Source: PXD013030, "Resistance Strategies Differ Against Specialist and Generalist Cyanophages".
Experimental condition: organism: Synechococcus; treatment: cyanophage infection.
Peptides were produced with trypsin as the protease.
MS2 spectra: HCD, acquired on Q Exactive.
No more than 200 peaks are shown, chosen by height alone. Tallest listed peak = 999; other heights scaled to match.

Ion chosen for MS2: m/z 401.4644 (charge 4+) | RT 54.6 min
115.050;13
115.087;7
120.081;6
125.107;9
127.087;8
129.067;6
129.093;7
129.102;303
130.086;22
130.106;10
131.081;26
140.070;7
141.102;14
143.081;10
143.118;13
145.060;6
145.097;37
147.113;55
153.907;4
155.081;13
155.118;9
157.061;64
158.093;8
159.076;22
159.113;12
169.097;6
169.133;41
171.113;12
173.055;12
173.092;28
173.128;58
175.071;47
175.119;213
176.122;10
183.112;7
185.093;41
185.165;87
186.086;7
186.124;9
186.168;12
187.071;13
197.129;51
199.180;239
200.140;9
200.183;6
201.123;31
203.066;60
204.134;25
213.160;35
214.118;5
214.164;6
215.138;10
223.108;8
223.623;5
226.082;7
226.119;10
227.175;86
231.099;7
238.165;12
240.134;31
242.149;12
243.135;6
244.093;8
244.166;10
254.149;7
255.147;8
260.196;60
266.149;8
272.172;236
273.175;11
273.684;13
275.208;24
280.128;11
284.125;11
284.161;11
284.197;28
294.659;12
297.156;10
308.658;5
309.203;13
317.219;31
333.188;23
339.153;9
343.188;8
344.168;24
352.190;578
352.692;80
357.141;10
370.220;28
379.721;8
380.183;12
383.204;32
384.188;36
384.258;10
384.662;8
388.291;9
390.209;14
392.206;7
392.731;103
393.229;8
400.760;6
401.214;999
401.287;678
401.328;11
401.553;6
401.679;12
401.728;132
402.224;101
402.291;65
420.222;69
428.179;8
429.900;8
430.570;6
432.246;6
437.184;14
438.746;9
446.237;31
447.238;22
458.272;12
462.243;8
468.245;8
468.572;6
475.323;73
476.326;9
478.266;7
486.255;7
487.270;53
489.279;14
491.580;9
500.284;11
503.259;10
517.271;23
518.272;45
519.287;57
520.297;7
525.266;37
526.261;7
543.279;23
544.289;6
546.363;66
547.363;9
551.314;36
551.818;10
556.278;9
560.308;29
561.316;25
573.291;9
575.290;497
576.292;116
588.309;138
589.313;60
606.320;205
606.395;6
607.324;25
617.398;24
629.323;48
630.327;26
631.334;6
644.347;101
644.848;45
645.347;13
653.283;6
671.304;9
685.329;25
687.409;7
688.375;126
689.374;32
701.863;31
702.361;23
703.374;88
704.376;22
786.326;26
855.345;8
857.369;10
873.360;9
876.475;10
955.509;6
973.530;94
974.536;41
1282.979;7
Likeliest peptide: LSDGEKPGSDAASLKK
Confidence: 0.99
Runners-up: none close
Elemental formula: C67H115N19O26
Theoretical neutral mass: 1601.8261 Da
Bonds covered: 11 of 15
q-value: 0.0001
Measured neutral mass: 1601.828 Da
Annotated peaks:
129.102  y1-18
130.086  y1-17
130.106  y1-18 iso1
147.113  y1
159.113  y4(3+)
173.128  a2
183.112  b2-18
201.123  b2
238.165  y4(2+)
273.684  y5(2+)
275.208  y2
309.203  y6(2+)
388.291  y3
429.900  y13(3+)
438.746  y9(2+)
468.245  y14(3+)
475.323  y4
476.326  y4 iso1
478.266  y10-18(2+)
487.270  y10(2+)
546.363  y5
547.363  y5 iso1
551.314  y11(2+)
551.818  y11(2+) iso1
617.398  y6
644.347  y13(2+)
644.848  y13(2+) iso1
645.347  y13(2+) iso2
701.863  y14(2+)
702.361  y14(2+) iso1
876.475  y9
955.509  y10-18
973.530  y10
974.536  y10 iso1